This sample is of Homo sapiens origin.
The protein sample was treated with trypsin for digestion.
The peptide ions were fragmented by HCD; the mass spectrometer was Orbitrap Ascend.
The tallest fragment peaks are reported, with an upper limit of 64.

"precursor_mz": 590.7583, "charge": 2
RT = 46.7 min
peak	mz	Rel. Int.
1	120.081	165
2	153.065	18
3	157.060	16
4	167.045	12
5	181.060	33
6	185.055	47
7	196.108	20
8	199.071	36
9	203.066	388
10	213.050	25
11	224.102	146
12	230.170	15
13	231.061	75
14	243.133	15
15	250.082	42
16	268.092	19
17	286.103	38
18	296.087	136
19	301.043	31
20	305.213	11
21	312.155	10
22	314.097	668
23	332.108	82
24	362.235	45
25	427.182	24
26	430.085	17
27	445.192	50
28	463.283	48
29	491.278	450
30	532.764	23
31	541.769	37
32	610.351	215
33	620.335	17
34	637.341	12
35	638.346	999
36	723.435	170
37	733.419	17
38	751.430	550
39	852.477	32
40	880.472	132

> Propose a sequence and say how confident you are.
[TMTpro]-GEFLES[Phospho]D (0.98)

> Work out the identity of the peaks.
Imm-F (120.081), y2-H3PO4 (203.066), internal LE (243.133), y2 (301.043), cleaved tag (305.213), y3-H3PO4 (332.108), b1 (362.235), y3 (430.085), y4-H3PO4 (445.192), a2 (463.283), b2 (491.278), prec-H3PO4++ (541.769), a3 (610.351), b3-H2O (620.335), b3 (638.346), a4 (723.435), b4-H2O (733.419), b4 (751.430), a5 (852.477), b5 (880.472)

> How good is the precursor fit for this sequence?
m/z calculated: 590.7583. Resulting error: -0.1 ppm.

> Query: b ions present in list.
b1, b2, b3, b4 and b5.

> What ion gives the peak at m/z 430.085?
It is y3 at m/z 430.085: the last 3 residues (ESD), charge 1+.